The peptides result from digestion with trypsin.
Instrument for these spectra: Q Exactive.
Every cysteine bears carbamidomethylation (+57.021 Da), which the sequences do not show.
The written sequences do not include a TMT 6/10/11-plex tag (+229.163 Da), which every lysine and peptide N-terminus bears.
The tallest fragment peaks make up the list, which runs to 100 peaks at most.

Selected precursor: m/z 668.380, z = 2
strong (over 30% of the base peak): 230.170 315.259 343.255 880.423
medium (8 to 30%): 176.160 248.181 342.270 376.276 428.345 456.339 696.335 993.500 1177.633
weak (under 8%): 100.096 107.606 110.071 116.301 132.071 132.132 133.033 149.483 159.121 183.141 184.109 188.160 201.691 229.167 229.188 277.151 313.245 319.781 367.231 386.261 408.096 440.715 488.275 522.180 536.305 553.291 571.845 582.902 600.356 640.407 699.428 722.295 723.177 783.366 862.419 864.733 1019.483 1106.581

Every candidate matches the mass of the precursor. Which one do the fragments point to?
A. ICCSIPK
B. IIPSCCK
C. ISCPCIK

IIPSCCK, choice B.

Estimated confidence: secure
Assignments:
230.170,cleaved tag
315.259,a1
343.255,b1
376.276,y1
428.345,a2
440.715,y5²⁺
456.339,b2
536.305,y2
696.335,y3
783.366,y4
880.423,y5
993.500,y6